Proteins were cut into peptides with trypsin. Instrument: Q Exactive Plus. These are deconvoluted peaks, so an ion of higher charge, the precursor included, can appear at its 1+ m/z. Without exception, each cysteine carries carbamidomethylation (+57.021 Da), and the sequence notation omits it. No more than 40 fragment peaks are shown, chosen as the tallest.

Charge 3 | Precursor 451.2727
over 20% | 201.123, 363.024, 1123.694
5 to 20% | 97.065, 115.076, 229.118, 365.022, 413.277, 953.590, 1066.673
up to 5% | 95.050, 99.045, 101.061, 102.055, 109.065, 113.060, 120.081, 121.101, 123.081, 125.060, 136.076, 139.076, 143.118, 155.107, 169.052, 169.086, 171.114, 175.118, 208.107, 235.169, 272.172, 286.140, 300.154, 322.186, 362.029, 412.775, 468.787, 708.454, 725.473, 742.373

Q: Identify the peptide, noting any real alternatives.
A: DLGLEVLALRPR
Estimated probability: 0.99

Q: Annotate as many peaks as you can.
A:
- 175.118: y1
- 272.172: y2
- 725.473: y6
- 412.775: y7++
- 953.590: y8
- 1066.673: y9
- 1123.694: y10
- 229.118: b2
- 286.140: b3
- 708.454: y6-NH3
- 468.787: y8-NH3++
- 201.123: a2
- 143.118: internal-LG-CO
- 171.114: internal-LG
- 300.154: internal-GLE
- 102.055: imm. E

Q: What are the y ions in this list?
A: y1, y2, y6, y7, y8, y9 and y10.

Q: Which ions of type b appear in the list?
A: b2 and b3.